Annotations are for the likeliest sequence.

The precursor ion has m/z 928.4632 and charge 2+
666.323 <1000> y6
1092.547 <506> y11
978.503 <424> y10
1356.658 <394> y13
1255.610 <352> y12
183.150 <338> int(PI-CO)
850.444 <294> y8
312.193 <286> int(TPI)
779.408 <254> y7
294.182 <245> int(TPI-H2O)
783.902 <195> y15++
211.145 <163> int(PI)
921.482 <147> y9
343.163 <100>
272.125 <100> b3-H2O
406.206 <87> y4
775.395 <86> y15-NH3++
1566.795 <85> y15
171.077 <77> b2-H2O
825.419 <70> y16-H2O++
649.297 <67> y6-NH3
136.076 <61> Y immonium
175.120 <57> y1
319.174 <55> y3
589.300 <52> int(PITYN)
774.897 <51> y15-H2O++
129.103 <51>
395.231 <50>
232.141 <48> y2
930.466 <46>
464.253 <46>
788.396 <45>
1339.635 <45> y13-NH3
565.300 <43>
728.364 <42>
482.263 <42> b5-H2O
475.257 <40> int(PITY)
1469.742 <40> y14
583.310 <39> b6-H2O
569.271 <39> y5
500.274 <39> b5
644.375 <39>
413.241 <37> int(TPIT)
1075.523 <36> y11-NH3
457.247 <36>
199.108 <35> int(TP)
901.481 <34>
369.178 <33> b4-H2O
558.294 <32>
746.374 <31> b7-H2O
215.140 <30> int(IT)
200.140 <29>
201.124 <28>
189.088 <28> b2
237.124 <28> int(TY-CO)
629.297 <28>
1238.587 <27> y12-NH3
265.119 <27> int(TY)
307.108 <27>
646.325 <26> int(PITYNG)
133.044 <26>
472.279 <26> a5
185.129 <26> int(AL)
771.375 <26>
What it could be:
1. TSTPITYNGAALPYSSGR	very strong, 99%
Modified residues: none
Mass error: +0.4 ppm
Backbone bonds with an ion: 16 of 17
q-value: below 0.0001
Order taken from the database: T1-S2

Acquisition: Conditions of this sample: organism: mouse cecal microbiota; treatment: 100% U-13C glucose labelling; medium: deoxygenated M9 medium with 0.3 g/L sodium thioglycolate; setting: anaerobic incubation. Protease used: trypsin. Spectra were recorded on Orbitrap Fusion Lumos using HCD fragmentation.